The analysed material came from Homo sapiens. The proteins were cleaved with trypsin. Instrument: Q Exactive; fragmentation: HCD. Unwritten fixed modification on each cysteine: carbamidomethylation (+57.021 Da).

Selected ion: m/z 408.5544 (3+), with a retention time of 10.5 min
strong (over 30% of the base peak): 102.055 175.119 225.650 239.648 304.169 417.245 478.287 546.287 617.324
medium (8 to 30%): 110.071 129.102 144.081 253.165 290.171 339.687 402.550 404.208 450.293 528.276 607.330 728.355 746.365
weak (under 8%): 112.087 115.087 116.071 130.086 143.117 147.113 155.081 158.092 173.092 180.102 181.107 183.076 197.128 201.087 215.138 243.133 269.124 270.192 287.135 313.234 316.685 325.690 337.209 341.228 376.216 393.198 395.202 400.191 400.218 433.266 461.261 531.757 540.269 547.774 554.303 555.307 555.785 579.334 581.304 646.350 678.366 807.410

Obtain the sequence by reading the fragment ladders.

At charge 3+, a precursor m/z of 408.5544 gives a neutral mass of 1222.641 Da.

Take water plus a proton (19.018) as the start and read the y series from the C-terminus:
y1 175.119: +156.101 = R
y3 417.245: +242.126 = a gap that fits E + L/I, or K + N (order open)
y4 546.287: +129.042 = E
y5 617.324: +71.037 = A
y6 746.365: +129.041 = E
From the final y ion to the full peptide (MH+): 477.28 = residues left unassigned

Series: b; read from: N-terminus; start: a proton (1.007):
b2 270.192: +269.185 = a gap that fits L/I + R (order open)
b3 341.228: +71.036 = A
b4 478.287: +137.059 = H
b5 607.330: +129.043 = E
b6 678.366: +71.036 = A
b7 807.410: +129.044 = E
Between the last b ion and the whole peptide (MH+ - H2O): 398.23 = residues left unassigned

The steps fix (269.185 Da)AHEAE(242.126 Da)R, where a mass stands for residues that they leave open.

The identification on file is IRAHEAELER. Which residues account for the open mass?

269.185 = IR (calculated 269.185)
242.126 = LE (calculated 242.127)
Total: 1222.642 Da calculated, 1222.641 Da from the precursor.

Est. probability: 99%
Matched peaks:
* 102.055 = imm E
* 110.071 = imm H
* 112.087 = imm R-17
* 158.092 = y1-17
* 173.092 = internal EA-28
* 175.119 = y1
* 183.076 = internal EA-18
* 201.087 = internal EA
* 215.138 = internal EL-28
* 239.648 = b4(2+)
* 243.133 = internal EL
* 253.165 = b2-17
* 270.192 = b2
* 287.135 = y2-17
* 304.169 = b5(2+)
* 313.234 = a3
* 339.687 = b6(2+)
* 341.228 = b3
* 395.202 = b7-18(2+)
* 400.218 = y3-17
* 402.550 = p-18(3+)
* 404.208 = b7(2+)
* 417.245 = y3
* 450.293 = a4
* 461.261 = b4-17
* 478.287 = b4
* 528.276 = y4-18
* 546.287 = y4
* 555.785 = y9(2+)
* 579.334 = a5
* 607.330 = b5
* 617.324 = y5
* 678.366 = b6
* 728.355 = y6-18
* 746.365 = y6
* 807.410 = b7